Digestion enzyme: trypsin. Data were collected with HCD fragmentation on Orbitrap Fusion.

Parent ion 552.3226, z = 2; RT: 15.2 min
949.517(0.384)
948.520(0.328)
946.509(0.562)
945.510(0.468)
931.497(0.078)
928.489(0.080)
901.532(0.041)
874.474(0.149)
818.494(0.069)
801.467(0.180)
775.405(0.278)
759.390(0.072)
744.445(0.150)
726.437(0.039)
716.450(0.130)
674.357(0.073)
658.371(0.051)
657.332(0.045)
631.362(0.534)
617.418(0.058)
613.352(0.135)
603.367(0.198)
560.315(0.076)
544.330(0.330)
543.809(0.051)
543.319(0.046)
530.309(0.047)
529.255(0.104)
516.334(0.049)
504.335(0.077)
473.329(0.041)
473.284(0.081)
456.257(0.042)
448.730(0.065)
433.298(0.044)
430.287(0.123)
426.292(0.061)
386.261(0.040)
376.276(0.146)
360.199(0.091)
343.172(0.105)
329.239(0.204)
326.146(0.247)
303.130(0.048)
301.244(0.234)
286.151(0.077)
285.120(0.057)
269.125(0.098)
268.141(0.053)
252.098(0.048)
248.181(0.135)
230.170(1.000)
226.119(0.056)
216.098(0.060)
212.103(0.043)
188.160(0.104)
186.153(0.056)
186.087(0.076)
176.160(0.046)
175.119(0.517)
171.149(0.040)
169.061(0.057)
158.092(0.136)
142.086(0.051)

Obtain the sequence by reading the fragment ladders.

The precursor at m/z 552.3226 with charge 2+ has a neutral mass of 1102.631 Da.

y-ion series, C-terminus onward, starting at 19.018 (water plus a proton):
y1 175.119: +156.101 = R
y3 360.199: +185.080 = tentatively A + N, or G + Q, order unknown
y4 473.284: +113.085 = L/I
y5 560.315: +87.031 = S
y6 674.357: +114.042 = N
y7 775.405: +101.048 = T
Spacing between the final y ion and MH+: 328.23 = V with the terminal +229.16

Reading from the N-terminal end, the b series starts at a proton (1.007):
b1 329.239: +328.232 = V with the terminal +229.16
b2 430.287: +101.048 = T
b3 544.330: +114.043 = N
b4 631.362: +87.032 = S
b5 744.445: +113.083 = L/I
b6 801.467: +57.022 = G
Going from the last b ion to the whole peptide (MH+ minus water): 284.16 = tentatively Q + R, order unknown

Between the cleavages of b 801.467 and y 175.119, by the precursor mass: 128.06 = Q

Peptide match [TMT6plex]-VTNSLGQR; calc. mass 1102.630 Da. Note that the steps do not separate L from I.

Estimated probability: 99%
What each peak is: y1-NH3 = 158.092; y1 = 175.119; whole tag = 230.170; int(TNS-H2O) = 285.120; y2-NH3 = 286.151; a1 = 301.244; int(TNS) = 303.130; b1 = 329.239; y3-NH3 = 343.172; y3 = 360.199; b2 = 430.287; y4-NH3 = 456.257; y4 = 473.284; a3 = 516.334; precursor-H2O²⁺ = 543.319; precursor-NH3²⁺ = 543.809; b3 = 544.330; y5 = 560.315; a4 = 603.367; b4-H2O = 613.352; b4 = 631.362; y6-NH3 = 657.332; y6 = 674.357; a5 = 716.450; b5-H2O = 726.437; b5 = 744.445; y7 = 775.405; b6 = 801.467